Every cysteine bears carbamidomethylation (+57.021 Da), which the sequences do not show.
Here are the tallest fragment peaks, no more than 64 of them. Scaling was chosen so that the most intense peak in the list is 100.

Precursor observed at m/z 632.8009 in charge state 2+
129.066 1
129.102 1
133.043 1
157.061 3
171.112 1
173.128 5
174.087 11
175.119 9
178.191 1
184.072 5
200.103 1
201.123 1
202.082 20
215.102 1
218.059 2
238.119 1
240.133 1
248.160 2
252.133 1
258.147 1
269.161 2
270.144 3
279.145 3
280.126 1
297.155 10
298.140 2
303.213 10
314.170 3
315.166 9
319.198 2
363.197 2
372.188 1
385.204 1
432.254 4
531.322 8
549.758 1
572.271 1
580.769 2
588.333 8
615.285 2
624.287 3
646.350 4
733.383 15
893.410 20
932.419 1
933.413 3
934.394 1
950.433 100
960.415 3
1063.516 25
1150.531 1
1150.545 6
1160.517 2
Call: NSIGCSDVEKR
How sure: 99%
Modified residues: only the fixed ones; Molecular formula: C49H85N17O20S; Bonds covered: 10 of 10; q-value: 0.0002; Observed mass: 1263.587 Da; Residues whose order the peaks leave open: none
Peaks accounted for:
129.066 1 ?
129.102 1 ?
133.043 1 immonium C(cam)
157.061 3 ?
171.112 1 internal-IG
173.128 5 internal-SI-CO
174.087 11 a2
175.119 9 y1
178.191 1 ?
184.072 5 b2-H2O
200.103 1 ?
201.123 1 internal-SI
202.082 20 b2
215.102 1 internal-DV
218.059 2 internal-GC
238.119 1 ?
240.133 1 internal-EK-H2O
248.160 2 ?
252.133 1 ?
258.147 1 internal-EK
269.161 2 ?
270.144 3 ?
279.145 3 ?
280.126 1 ?
297.155 10 b3-H2O
298.140 2 b3-NH3
303.213 10 y2
314.170 3 ?
315.166 9 b3
319.198 2 ?
363.197 2 ?
372.188 1 b4
385.204 1 ?
432.254 4 y3
531.322 8 y4
549.758 1 ?
572.271 1 ?
580.769 2 ?
588.333 8 ?
615.285 2 ?
624.287 3 prec-NH3++
646.350 4 y5
733.383 15 y6
893.410 20 y7
932.419 1 y8-H2O
933.413 3 y8-NH3
934.394 1 ?
950.433 100 y8
960.415 3 ?
1063.516 25 y9
1150.531 1 ?
1150.545 6 y10
1160.517 2 ?

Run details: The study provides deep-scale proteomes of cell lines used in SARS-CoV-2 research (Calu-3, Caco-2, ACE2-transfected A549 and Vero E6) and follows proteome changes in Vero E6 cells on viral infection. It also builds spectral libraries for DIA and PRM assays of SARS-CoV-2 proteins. Enzymatic digestion was performed using trypsin. Instrument | Orbitrap Fusion Lumos.